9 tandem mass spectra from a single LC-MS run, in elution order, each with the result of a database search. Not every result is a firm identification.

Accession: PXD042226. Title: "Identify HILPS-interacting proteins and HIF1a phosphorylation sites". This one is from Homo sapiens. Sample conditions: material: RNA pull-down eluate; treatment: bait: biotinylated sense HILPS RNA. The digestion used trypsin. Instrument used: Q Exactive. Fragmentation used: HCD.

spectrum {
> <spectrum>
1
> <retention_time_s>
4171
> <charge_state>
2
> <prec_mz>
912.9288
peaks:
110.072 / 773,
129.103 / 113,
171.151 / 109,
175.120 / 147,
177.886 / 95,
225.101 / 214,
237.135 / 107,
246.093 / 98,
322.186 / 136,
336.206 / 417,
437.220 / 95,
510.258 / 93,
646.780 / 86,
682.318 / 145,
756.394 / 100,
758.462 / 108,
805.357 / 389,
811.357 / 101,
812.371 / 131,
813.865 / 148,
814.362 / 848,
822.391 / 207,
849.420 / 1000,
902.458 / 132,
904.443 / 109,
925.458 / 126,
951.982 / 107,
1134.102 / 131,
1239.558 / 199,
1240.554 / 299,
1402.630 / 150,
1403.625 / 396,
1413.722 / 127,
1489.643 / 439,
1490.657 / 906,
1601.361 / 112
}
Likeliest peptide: VVHSYEE(cam)LEENYTR
Confidence: 0.35
Alternatives: VVHSYE(cam)ELEENYTR (confidence 0.30); something unlisted (confidence 0.35)
Marked peaks under the best match:
110.072,H immonium
171.151,a2+
175.120,y1+
336.206,b3+
682.318,y5+
805.357,y12-NH3++
811.357,y6+
813.865,y12++
1239.558,y9+
1240.554,y9+ iso1
1402.630,y10+
1489.643,y11+

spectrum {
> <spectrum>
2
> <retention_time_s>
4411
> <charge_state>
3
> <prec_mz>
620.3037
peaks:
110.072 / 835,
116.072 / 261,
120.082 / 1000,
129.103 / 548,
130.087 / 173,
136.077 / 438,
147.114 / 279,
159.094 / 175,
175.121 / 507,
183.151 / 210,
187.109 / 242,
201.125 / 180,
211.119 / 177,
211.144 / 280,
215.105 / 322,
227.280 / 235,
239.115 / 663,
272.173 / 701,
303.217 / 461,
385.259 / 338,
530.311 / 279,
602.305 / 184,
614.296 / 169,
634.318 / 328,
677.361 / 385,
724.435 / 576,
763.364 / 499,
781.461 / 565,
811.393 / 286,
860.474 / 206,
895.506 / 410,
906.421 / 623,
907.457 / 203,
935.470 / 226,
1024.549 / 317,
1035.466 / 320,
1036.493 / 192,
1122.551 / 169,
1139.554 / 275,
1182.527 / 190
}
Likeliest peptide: HTPLVEFEE(me)EESDKR
Confidence: 0.90
Marked peaks:
110.072,H immonium
120.082,F immonium
175.121,y1+
183.151,internal PL-CO
211.119,a2+
211.144,internal PL
239.115,b2+
303.217,y2+
530.311,b5-H2O+
614.296,precursor-H2O+++
634.318,y5+
677.361,b6+
763.364,y6+
906.421,y7+
935.470,b8-H2O+
1035.466,y8+
1182.527,y9+

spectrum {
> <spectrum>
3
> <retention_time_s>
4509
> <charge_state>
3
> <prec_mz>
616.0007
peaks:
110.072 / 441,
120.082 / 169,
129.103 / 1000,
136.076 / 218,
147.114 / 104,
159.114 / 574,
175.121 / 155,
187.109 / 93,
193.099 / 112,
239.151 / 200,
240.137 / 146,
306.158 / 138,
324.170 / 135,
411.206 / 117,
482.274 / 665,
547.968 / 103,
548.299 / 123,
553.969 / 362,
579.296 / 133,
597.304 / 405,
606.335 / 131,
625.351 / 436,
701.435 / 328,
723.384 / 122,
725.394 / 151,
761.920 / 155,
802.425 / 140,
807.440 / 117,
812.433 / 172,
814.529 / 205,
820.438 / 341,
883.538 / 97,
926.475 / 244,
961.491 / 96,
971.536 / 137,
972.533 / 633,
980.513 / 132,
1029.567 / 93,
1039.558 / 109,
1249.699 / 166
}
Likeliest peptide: SVHSSVPLLNSKDPID(-h2o)R
Confidence: 0.85
Alternatives: something unlisted (confidence 0.15)
Marked peaks:
110.072,H immonium
159.114,a2+
175.121,y1+
187.109,b2+
306.158,b3-H2O+
324.170,b3+
411.206,b4+
482.274,y4+
553.969,y15+++
579.296,b6-H2O+
597.304,b6+
625.351,b12++
725.394,y6+
761.920,y14++
807.440,b8+
812.433,y7+
926.475,y8+
1039.558,y9+
1249.699,b12+

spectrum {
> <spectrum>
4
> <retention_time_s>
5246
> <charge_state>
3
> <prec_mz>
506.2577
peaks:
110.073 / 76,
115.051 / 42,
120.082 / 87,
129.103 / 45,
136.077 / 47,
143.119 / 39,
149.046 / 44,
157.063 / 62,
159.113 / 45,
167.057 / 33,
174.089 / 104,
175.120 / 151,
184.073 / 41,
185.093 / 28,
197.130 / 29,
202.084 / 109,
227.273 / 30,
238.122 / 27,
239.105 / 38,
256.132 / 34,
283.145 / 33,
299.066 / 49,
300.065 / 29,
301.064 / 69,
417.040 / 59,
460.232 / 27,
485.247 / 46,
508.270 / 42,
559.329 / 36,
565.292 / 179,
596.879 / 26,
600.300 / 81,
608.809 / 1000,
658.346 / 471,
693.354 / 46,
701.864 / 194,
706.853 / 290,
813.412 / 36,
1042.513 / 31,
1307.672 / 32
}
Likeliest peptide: (cam)-GSVHSVSFSPDGRK
Confidence: 0.35
Alternatives: something unlisted (confidence 0.65)
Marked peaks:
110.073,H immonium
115.051,b1+
120.082,F immonium
129.103,y1-H2O+
174.089,a2+
184.073,b2-H2O+
185.093,internal SP
202.084,b2+
283.145,b3-H2O+
600.300,y11-NH3++
608.809,y11++
658.346,y12++
693.354,y13-NH3++
701.864,y13++
1042.513,b10+

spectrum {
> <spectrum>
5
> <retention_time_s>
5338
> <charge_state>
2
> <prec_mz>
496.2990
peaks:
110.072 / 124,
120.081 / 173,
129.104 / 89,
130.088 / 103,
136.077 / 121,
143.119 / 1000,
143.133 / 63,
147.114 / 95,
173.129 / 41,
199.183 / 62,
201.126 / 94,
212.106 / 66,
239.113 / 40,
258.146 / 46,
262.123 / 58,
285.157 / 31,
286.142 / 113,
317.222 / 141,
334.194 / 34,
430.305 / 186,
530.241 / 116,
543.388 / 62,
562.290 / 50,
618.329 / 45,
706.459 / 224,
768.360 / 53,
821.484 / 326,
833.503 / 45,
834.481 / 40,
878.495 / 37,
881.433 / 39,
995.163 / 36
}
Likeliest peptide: (cam)-LDYILGLK
Confidence: 0.70
Alternatives: something unlisted (confidence 0.30)
Marked peaks:
129.104,y1-H2O+
130.088,y1-NH3+
136.077,Y immonium
143.119,a1+
147.114,y1+
258.146,a2+
286.142,b2+
317.222,y3+
430.305,y4+
543.388,y5+
562.290,b4+
706.459,y6+
821.484,y7+

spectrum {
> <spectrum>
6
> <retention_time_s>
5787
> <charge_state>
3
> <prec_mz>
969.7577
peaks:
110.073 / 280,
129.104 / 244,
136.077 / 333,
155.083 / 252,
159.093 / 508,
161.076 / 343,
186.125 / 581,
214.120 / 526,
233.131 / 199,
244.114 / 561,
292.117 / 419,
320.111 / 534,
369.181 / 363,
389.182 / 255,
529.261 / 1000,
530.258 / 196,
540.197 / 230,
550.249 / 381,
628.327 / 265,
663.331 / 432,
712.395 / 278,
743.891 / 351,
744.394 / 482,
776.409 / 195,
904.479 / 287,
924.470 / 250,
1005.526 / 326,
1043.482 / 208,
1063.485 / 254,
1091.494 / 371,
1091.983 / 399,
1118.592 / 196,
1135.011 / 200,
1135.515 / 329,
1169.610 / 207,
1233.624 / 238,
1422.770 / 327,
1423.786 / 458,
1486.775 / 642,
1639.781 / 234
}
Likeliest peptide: (cam)-MMYGVSPWGDSPIDFEDSAHVPC(cam)PR
Confidence: 0.30
Alternatives: MM(cam)YGVSPWGDSPIDFEDSAHVPC(cam)PR (confidence 0.05); something unlisted (confidence 0.65)
Marked peaks under the best match:
110.073,H immonium
136.077,Y immonium
159.093,W immonium
161.076,a1+
292.117,a2+
320.111,b2+
529.261,y4+
540.197,b4+
628.327,y5+
1091.494,y19++
1135.011,y20++
1135.515,y20++ iso1
1639.781,y14+

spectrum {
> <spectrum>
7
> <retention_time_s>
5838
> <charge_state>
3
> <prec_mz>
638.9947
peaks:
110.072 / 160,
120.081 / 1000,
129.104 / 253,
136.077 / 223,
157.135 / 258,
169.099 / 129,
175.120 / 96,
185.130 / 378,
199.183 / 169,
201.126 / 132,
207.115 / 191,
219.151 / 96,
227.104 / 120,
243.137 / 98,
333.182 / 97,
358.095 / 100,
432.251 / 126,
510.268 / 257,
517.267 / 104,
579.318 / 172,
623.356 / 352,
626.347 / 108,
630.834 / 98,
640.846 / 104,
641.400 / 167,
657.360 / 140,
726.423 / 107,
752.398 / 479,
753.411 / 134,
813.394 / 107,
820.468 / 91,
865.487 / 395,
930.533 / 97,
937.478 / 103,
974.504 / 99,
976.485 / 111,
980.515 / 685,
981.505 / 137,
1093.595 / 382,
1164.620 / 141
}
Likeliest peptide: AYSEALAAFGNGALFVE(cam)K
Confidence: 0.40
Alternatives: something unlisted (confidence 0.60)
Marked peaks:
120.081,F immonium
129.104,y1-H2O+
136.077,Y immonium
207.115,a2+
333.182,y2+
432.251,y3+
579.318,y4+
640.846,y12++
820.468,y7+
974.504,y9-NH3+

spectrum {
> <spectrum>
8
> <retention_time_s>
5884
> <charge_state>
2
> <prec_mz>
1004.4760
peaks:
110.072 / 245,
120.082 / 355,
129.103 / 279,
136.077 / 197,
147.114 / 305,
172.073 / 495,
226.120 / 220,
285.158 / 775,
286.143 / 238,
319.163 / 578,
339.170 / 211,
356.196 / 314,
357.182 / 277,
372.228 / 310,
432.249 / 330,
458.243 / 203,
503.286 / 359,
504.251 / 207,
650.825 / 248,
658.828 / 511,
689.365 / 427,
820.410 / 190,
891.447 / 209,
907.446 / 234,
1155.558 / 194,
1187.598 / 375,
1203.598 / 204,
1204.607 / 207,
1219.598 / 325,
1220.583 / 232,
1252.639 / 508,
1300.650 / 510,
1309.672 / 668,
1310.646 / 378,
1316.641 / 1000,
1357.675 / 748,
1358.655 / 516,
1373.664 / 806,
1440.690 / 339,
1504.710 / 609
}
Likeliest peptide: N(deam)GIAFM(ox)GPPSQAMWALGDK
Confidence: 0.60
Alternatives: N(deam)GIAFMGP(ox)PSQAMWALGDK (confidence 0.15); N(deam)GIAFMGPP(ox)SQAMWALGDK (confidence 0.05); something unlisted (confidence 0.20)
Marked peaks under the best match:
120.082,F immonium
129.103,y1-H2O+
147.114,y1+
286.143,b3+
319.163,y3+
339.170,b4-H2O+
357.182,b4+
432.249,y4+
503.286,y5+
504.251,b5+
650.825,y12++
689.365,y6+
820.410,y7+
891.447,y8+
1203.598,y11+
1204.607,y11+ iso1
1300.650,y12+
1357.675,y13+
1504.710,y14+

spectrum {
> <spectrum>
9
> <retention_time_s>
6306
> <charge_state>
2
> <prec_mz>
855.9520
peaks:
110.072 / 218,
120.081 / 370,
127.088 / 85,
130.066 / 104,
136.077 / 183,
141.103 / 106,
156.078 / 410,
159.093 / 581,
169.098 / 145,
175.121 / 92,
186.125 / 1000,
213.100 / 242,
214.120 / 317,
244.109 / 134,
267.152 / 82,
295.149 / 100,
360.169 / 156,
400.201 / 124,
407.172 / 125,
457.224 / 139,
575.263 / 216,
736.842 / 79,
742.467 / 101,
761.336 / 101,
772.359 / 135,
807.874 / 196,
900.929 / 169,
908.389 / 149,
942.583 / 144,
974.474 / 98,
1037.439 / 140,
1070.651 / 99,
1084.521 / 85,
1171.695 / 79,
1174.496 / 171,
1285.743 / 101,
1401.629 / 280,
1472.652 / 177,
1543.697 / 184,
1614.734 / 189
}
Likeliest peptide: FFMNTQSIVQLVQR
Confidence: 0.95
Marked peaks:
120.081,F immonium
175.121,y1+
267.152,a2+
295.149,b2+
742.467,y6+
942.583,y8+
1070.651,y9+
1171.695,y10+
1285.743,y11+